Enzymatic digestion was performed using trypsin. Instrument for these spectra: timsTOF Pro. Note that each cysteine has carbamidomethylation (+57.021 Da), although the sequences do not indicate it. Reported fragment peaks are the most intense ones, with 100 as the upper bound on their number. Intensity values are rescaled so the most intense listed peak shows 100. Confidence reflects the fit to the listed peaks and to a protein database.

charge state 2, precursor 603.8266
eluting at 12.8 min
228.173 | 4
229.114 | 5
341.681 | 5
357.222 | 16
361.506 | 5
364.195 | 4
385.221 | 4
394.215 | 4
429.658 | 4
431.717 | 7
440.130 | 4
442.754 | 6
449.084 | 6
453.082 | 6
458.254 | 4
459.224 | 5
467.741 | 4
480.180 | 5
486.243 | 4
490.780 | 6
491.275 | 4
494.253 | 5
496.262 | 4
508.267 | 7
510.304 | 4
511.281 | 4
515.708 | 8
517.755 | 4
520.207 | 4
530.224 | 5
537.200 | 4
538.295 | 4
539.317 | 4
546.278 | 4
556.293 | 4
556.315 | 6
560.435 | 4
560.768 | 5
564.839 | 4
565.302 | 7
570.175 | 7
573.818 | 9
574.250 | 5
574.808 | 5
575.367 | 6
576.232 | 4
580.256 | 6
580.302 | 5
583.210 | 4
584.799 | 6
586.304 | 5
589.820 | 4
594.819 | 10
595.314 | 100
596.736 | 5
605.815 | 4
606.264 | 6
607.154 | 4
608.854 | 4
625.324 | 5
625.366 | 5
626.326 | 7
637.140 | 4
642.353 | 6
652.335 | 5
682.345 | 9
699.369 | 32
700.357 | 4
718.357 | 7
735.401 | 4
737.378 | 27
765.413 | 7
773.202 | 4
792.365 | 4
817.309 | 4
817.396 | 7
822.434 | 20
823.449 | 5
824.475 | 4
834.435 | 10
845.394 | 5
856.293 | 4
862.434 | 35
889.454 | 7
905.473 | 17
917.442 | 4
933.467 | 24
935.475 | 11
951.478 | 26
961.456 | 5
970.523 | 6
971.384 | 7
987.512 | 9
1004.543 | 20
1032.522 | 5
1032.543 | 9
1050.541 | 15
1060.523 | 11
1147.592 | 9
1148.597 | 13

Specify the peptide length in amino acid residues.
Number of residues: 11.

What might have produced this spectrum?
{"RVEGLSGYAVR": "99%"}

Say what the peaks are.
595.314: precursor-NH3^2 | 862.434: b8 | 699.369: b7 | 951.478: y9 | 933.467: b9 | 822.434: y8 | 1004.543: a10 | 905.473: a9 | 357.222: a3 | 1050.541: y10 | 594.819: precursor-H2O^2 | 834.435: a8 | 1032.543: b10 | 682.345: b7-NH3 | 765.413: y7 | 431.717: b8^2 | 508.267: b10-NH3^2 | 565.302: y5 | 642.353: b6 | 845.394: b8-NH3 | 652.335: y6 | 625.324: b6-NH3 | 341.681: b7-NH3^2 | 229.114: int(VE) | 538.295: b5-NH3 | 385.221: b3